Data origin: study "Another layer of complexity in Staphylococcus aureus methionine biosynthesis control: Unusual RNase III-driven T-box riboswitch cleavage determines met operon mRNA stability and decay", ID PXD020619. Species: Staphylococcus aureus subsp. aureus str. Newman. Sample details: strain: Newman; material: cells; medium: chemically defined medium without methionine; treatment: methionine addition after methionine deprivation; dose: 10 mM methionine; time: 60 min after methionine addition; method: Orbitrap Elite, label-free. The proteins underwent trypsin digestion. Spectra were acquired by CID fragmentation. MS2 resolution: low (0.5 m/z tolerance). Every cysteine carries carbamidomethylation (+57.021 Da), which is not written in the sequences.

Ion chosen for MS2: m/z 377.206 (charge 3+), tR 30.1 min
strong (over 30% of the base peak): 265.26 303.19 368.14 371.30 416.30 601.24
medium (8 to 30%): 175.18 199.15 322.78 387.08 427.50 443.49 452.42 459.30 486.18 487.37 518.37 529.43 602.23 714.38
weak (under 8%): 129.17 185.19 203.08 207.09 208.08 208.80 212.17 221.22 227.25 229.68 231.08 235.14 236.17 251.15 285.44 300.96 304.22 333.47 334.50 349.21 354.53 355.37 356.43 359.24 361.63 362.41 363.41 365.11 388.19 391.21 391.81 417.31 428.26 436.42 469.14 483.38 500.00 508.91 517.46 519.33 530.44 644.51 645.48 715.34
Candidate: M[+15.9949]E[-18.0106]QVDLIKR
Assignment confidence: 65%
Not ruled out: something else 35%
Assignments: {"y1": 175.18, "a2": 231.08, "y4²⁺": 265.26, "y2": 303.19, "y5²⁺": 322.78, "p-H2O³⁺": 371.30, "b3": 387.08, "b3 isotope": 388.19, "y3": 416.30, "y3 isotope": 417.31, "y7-H2O²⁺": 427.50, "y7²⁺": 436.42, "b4": 486.18, "y4": 529.43, "y4 isotope": 530.44, "b5": 601.24, "b5 isotope": 602.23, "y5": 644.51, "y5 isotope": 645.48, "b6": 714.38, "b6 isotope": 715.34}